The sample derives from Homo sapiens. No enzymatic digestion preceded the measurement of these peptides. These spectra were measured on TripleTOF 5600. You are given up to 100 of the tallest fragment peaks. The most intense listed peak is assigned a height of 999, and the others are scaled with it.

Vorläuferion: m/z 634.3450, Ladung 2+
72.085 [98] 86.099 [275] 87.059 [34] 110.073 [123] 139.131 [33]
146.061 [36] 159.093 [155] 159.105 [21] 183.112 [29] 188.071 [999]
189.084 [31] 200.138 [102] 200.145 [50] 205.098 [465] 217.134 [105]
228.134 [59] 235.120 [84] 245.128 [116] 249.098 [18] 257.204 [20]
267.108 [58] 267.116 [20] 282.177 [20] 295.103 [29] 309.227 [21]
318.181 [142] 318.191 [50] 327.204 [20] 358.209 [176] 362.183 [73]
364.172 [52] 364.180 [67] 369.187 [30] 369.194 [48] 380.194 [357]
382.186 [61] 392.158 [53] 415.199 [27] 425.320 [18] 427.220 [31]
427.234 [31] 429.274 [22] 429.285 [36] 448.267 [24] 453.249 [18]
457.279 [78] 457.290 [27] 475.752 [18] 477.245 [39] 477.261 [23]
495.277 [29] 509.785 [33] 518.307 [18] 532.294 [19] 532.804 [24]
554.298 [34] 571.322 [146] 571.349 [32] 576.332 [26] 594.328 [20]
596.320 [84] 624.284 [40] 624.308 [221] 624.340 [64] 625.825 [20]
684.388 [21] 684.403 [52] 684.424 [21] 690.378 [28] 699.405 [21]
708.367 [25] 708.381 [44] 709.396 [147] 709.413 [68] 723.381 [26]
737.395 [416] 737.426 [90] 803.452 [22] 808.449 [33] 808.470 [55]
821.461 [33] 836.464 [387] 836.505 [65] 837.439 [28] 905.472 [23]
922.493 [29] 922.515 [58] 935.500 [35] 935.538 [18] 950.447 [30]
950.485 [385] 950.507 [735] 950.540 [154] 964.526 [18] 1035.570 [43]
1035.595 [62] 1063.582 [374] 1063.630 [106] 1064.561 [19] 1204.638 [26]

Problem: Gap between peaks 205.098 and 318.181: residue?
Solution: The gap equals 113.083 and corresponds to leucine or isoleucine (L/I), which has a residue mass of 113.084.

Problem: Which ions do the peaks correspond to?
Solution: 205.098 [y(1)], 318.181 [y(2)], 380.194 [b(3)], 477.245 [b(4)], 624.308 [b(5)], 737.395 [b(6)], 836.464 [b(7)], 950.507 [b(8)], 475.752 [b(8)²⁺], 1063.582 [b(9)], 532.294 [b(9)²⁺], 415.199 [y(3)-NH3], 362.183 [b(3)-H2O], 596.320 [a(5)], 709.396 [a(6)], 808.470 [a(7)], 922.515 [a(8)], 1035.595 [a(9)], 625.825 [precursor-NH3²⁺], 200.138 [int(NL-CO)], 217.134 [int(PF-CO)], 228.134 [int(NL)], 235.120 [int(HP)], 245.128 [int(PF)], 249.098 [int(EH-H2O)], 267.108 [int(EH)], 327.204 [int(LVN)], 358.209 [int(PFL)], 382.186 [int(HPF)], 457.279 [int(PFLV)], 571.322 [int(PFLVN)], 684.403 [int(PFLVNL)], 86.099 [imm(L/I)], 110.073 [imm(H)], 159.093 [imm(W)]

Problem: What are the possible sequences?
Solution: LEHPFLVNLW
Conf.: 0.99
Close rivals: none

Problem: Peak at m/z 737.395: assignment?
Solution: m/z 737.395: b(6), the first 6 residues (LEHPFL), charge 1+.